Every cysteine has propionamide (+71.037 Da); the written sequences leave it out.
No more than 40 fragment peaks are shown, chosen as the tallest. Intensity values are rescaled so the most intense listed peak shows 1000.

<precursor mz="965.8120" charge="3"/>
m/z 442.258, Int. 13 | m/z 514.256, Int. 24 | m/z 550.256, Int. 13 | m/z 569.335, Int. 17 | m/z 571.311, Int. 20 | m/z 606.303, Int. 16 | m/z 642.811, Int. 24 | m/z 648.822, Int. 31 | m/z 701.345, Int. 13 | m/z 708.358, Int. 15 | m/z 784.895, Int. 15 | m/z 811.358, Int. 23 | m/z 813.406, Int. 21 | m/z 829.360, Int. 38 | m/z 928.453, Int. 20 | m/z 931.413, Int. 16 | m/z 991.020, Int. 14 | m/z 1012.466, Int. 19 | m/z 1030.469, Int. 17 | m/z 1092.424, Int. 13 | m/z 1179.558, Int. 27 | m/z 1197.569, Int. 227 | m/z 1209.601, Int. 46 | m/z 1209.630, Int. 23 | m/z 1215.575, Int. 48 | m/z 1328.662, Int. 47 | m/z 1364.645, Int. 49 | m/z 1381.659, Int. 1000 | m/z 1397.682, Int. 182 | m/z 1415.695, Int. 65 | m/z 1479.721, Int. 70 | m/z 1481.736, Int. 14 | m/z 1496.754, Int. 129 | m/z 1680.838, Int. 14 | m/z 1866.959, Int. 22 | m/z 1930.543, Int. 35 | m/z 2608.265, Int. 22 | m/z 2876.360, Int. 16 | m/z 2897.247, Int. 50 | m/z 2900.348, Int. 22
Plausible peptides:
1. SLSPEDAESLSVLSVPSPDTANQEPTPK [0.90]
Modified residues: none; Calculated monoisotopic mass: 2894.4033 Da; Precursor error: +3.8 ppm; Bonds covered: 13 of 27; From protein: Microtubule-associated protein 1A (MAP1A, P78559); Position in protein: 1144-1171; Precursor neutral mass: 2894.414 Da; Residues whose order the peaks leave open: S1-S3, P4-E5, D6-E8, S9-L10, S11-V12, P18-A21, N22-Q23, P25-K28
Labelled peaks:
m/z 442.258, Int. 13 y4 | m/z 514.256, Int. 24 b5 | m/z 550.256, Int. 13 ? | m/z 569.335, Int. 17 ? | m/z 571.311, Int. 20 y5 | m/z 606.303, Int. 16 ? | m/z 642.811, Int. 24 y12++ | m/z 648.822, Int. 31 ? | m/z 701.345, Int. 13 ? | m/z 708.358, Int. 15 ? | m/z 784.895, Int. 15 ? | m/z 811.358, Int. 23 b8-H2O | m/z 813.406, Int. 21 y7 | m/z 829.360, Int. 38 b8 | m/z 928.453, Int. 20 ? | m/z 931.413, Int. 16 ? | m/z 991.020, Int. 14 ? | m/z 1012.466, Int. 19 ? | m/z 1030.469, Int. 17 ? | m/z 1092.424, Int. 13 ? | m/z 1179.558, Int. 27 y11-H2O | m/z 1197.569, Int. 227 y11 | m/z 1209.601, Int. 46 ? | m/z 1209.630, Int. 23 ? | m/z 1215.575, Int. 48 b12 | m/z 1328.662, Int. 47 b13 | m/z 1364.645, Int. 49 y13-NH3 | m/z 1381.659, Int. 1000 y13 | m/z 1397.682, Int. 182 b14-H2O | m/z 1415.695, Int. 65 b14 | m/z 1479.721, Int. 70 ? | m/z 1481.736, Int. 14 ? | m/z 1496.754, Int. 129 b15-H2O | m/z 1680.838, Int. 14 y16 | m/z 1866.959, Int. 22 y18 | m/z 1930.543, Int. 35 ? | m/z 2608.265, Int. 22 y25 | m/z 2876.360, Int. 16 ? | m/z 2897.247, Int. 50 ? | m/z 2900.348, Int. 22 ?

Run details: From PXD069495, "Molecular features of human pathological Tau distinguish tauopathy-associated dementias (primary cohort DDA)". The sample was sourced from Homo sapiens. The sample: material: cerebral cortex; clinical group: Alzheimer disease; extract: sarkosyl-insoluble fraction. Enzymatic digestion was performed using trypsin. The spectra were recorded on timsTOF Pro.